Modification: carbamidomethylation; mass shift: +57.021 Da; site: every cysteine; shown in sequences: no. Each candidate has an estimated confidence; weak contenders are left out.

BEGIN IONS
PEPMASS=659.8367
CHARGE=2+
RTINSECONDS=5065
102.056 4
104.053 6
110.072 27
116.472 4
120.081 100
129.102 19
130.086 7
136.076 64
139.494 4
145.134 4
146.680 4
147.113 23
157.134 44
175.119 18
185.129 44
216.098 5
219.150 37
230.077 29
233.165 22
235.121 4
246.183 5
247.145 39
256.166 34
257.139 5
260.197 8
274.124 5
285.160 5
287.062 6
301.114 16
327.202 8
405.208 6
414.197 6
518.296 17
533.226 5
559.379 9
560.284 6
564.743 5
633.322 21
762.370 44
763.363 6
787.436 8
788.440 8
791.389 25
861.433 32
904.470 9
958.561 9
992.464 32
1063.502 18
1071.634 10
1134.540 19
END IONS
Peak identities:
* 185.129 = b2+
* 157.134 = a2+
* 762.370 = y6+
* 256.166 = b3+
* 992.464 = y8+
* 861.433 = y7+
* 633.322 = y5+
* 1134.540 = y10+
* 175.119 = y1+
* 1063.502 = y9+
* 518.296 = y4+
* 327.202 = b4+
* 405.208 = y3+
* 104.053 = imm. M
* 274.124 = int AAM
* 102.056 = imm. E
Candidate peptides: {"ALAAMVEDLTER": "near certain, 99%"}
Modifications: none; Molecular formula: C55H95N15O20S; Calculated monoisotopic mass: 1317.6599 Da; Mass error: -0.8 ppm; Bonds covered: 9 of 11; Species: Homo sapiens; Observed mass: 1317.659 Da; Stretches of unproven order: A1-L2, T10-E11

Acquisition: Source species: Homo sapiens. Enzymatic digestion was performed using trypsin. Fragmentation technique: HCD.